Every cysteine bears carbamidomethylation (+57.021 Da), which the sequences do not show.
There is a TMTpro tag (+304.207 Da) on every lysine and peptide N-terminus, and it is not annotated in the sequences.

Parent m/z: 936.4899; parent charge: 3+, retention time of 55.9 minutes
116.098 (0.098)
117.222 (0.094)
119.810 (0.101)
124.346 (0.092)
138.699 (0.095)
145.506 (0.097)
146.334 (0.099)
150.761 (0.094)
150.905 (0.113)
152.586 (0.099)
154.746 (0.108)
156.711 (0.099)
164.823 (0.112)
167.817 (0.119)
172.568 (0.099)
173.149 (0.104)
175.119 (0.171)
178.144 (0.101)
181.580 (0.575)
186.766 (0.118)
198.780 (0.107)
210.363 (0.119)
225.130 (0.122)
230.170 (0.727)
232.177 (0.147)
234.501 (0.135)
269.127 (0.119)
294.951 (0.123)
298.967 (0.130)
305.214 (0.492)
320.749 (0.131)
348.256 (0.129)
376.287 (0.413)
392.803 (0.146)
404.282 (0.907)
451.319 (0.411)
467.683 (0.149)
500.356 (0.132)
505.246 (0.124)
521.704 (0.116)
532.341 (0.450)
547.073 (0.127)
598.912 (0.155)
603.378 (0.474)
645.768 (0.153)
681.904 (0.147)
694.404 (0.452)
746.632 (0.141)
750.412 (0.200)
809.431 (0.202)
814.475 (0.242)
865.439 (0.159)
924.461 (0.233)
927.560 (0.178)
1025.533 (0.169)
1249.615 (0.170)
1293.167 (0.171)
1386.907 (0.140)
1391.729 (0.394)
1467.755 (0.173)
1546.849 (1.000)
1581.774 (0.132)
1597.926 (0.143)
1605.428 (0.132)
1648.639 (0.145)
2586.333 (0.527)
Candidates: {"VQAM(ox)QISEKEDDDNEK": "99%"}
Modifications: oxidation on M4 | Precursor error: +0.1 ppm | Bond coverage: 9 of 15 | Source protein: Protein CDV3 (Cdv3, Q4VAA2) | Taxon: Mus musculus | Precursor neutral mass: 2806.448 Da
Marked peaks:
m/z 404.282: b1+
m/z 305.214: cleaved tag
m/z 603.378: b3+
m/z 694.404: y3+
m/z 532.341: b2+
m/z 376.287: a1+
m/z 451.319: y1+
m/z 814.475: b5-CH4SO+
m/z 924.461: y5+
m/z 809.431: y4+
m/z 750.412: b4+
m/z 927.560: b6-CH4SO+
m/z 865.439: y9++

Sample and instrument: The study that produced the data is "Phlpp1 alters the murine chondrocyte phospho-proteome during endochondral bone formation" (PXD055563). Species of origin: Mus musculus. The sample: material: chondrocytes; extract: total protein (unenriched); fraction: 07. Digest: trypsin. The spectra were recorded on Orbitrap Fusion Lumos.